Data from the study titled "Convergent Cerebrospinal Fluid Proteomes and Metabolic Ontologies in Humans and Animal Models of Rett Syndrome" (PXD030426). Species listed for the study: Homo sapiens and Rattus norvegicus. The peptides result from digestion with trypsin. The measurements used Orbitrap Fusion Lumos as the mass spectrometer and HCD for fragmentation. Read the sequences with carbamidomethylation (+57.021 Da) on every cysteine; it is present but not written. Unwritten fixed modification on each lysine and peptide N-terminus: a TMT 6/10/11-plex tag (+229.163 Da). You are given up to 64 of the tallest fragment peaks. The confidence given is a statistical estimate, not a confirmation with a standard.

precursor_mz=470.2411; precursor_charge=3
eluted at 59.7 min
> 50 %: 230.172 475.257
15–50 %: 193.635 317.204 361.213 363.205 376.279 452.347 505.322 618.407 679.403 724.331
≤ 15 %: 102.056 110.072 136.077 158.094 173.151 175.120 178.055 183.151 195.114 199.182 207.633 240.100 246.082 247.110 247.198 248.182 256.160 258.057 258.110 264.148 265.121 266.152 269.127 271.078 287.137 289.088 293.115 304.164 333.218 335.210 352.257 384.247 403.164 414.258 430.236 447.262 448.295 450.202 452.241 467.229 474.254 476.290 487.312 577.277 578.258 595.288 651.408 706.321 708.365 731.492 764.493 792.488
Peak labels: imm E = 102.056; imm Y = 136.077; y1-NH3 = 158.094; y1 = 175.120; tag ion = 230.172; y2-NH3 = 287.137; y2 = 304.164; a1 = 333.218; b1 = 361.213; a2 = 447.262; y3-NH3 = 450.202; y3 = 467.229; b2 = 475.257; y4-H2O = 577.277; y4-NH3 = 578.258; y4 = 595.288; y5-H2O = 706.321; y5 = 724.331
Leading candidate: MNPLEQYER
Est. probability: 0.99
Molecular formula: C58[13C]4H98N15[15N]O19S | Monoisotopic mass: 1407.7019 Da | Mass error: -0.3 ppm | Explained intensity: 43% | Backbone bonds with an ion: 7 of 8 | Protein: Amyloid beta precursor like protein 1 (APLP1, P51693) | Location: 540-548